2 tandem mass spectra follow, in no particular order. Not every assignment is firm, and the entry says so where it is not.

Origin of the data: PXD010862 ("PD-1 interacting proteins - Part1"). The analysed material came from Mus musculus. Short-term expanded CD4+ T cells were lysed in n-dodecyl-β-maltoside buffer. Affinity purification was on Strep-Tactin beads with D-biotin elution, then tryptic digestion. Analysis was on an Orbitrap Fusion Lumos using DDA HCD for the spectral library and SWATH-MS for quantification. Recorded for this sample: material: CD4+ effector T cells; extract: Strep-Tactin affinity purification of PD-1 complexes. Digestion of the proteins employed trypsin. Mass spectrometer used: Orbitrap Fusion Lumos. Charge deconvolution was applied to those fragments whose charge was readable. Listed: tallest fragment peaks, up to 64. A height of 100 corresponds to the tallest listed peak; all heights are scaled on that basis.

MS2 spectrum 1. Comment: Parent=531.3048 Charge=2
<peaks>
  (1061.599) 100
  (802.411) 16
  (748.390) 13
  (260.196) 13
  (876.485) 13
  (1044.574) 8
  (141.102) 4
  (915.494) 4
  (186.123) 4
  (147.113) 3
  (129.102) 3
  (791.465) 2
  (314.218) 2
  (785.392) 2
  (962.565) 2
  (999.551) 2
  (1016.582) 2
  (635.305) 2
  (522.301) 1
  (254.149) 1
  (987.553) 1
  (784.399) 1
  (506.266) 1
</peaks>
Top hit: [Carbamidomethyl]-KKLEMDLK
Conf.: leaning
Not ruled out: K[Carbamidomethyl]KLEMDLK (doubtful)
The peaks do not settle the modification site.
Taxon: Mus musculus
Precursor neutral mass: 1060.595 Da
Peak annotations (first sequence): 129.102 y1-H2O; 147.113 y1; 186.123 b1; 260.196 y2; 314.218 b2; 506.266 y4; 522.301 parent-H2O 2+; 635.305 y5; 748.390 y6; 784.399 b6-H2O; 785.392 b6-NH3; 802.411 b6; 876.485 y7; 915.494 b7; 1061.599 parent

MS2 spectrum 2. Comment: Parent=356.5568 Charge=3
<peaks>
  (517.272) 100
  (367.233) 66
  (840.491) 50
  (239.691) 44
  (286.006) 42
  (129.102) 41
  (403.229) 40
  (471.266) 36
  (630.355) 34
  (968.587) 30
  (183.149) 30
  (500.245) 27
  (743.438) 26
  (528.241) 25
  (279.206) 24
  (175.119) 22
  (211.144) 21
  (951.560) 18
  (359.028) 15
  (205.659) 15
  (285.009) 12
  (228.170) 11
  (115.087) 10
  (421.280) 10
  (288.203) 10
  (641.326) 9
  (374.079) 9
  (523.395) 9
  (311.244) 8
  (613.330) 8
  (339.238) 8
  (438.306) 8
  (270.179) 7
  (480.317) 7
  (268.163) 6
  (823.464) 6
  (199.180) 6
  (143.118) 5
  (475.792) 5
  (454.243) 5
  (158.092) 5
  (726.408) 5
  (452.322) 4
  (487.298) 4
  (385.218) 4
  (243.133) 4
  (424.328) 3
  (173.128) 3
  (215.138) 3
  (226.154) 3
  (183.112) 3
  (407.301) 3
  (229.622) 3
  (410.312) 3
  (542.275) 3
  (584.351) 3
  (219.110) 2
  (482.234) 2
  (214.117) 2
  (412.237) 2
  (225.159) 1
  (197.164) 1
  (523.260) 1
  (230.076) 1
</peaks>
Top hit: VKPLLNS[Formyl]IR
Conf.: fairly confident
Monoisotopic mass: 1066.6499 Da
Intensity explained: 49%
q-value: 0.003
Taxon: Mus musculus
Precursor neutral mass: 1066.649 Da
Peak annotations: 158.092 y1-NH3; 175.119 y1; 211.144 b2-NH3; 226.154 KP internal; 228.170 b2; 230.076 NS[Formyl] internal; 288.203 y2; 339.238 KPL internal; 385.218 y3-H2O; 403.229 y3; 410.312 a4; 412.237 y7-NH3 2+; 421.280 b4-NH3; 438.306 b4; 452.322 KPLL internal; 475.792 y8-H2O 2+; 500.245 y4-NH3; 517.272 y4; 613.330 y5-NH3; 630.355 y5; 726.408 y6-NH3; 743.438 y6; 823.464 y7-NH3; 840.491 y7; 951.560 y8-NH3; 968.587 y8